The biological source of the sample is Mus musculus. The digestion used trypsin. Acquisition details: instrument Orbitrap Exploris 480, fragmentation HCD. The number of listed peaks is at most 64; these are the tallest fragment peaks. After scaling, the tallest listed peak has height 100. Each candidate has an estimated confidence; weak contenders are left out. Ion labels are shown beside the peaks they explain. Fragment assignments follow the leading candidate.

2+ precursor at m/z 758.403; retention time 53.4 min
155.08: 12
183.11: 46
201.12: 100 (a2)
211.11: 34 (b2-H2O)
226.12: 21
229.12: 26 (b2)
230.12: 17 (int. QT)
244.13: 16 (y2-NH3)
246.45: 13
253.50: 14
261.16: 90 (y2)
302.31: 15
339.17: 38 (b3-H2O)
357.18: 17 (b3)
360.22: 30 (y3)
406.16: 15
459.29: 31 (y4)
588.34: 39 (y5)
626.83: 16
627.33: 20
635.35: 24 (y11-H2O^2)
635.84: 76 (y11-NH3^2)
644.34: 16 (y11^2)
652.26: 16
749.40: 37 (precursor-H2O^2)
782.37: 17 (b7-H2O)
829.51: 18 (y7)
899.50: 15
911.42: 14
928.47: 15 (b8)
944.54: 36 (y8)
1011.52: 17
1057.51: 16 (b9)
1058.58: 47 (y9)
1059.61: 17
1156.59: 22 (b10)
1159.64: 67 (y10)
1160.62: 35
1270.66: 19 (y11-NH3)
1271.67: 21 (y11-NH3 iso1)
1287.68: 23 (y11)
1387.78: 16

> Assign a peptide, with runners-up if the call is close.
EVQTNDLKEVVNK, probability 99%

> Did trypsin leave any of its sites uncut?
1 altogether: after K8.